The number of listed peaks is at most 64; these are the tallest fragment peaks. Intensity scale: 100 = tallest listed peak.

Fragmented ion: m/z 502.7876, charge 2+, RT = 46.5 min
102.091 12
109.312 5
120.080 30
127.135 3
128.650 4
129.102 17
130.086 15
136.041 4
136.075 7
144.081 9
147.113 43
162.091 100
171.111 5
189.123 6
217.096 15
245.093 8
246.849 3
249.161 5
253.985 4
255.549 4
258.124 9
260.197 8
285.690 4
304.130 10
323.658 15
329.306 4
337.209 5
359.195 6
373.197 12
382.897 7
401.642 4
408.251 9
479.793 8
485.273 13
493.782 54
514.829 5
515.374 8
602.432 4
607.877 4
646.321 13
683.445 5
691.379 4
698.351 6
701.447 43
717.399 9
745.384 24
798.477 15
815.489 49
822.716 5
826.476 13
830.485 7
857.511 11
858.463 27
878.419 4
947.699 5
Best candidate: (ac)-FNWRVIK
Chance of being right: 99%
Modified residues: acetylation on the N-terminus | Protein match: Glutathione reductase, mitochondrial (GSR, P00390) | Protein positions: 138-144 | Species: Homo sapiens | Observed mass: 1003.561 Da | Residues whose order the peaks leave open: none
Peak labels: 120.08 -> immonium F | 129.10 -> y1-H2O+ | 130.09 -> y1-NH3+ | 147.11 -> y1+ | 162.09 -> a1+ | 260.20 -> y2+ | 304.13 -> b2+ | 323.66 -> b4++ | 373.20 -> b5++ | 408.25 -> y6++ | 493.78 -> p-H2O++ | 515.37 -> y4+ | 646.32 -> b4+ | 701.45 -> y5+ | 745.38 -> b5+ | 798.48 -> y6-NH3+ | 815.49 -> y6+ | 858.46 -> b6+

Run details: Source organism: Homo sapiens. The study builds a mass spectrometry based draft of the human proteome from many human tissues, body fluids and cell lines, with the aim of detecting as many proteins as possible, including 'missing proteins'. These runs appear to be the adopted collection in which each sample was split into about 24 fractions, each measured separately. The digest was prepared with trypsin. Fragmented by HCD.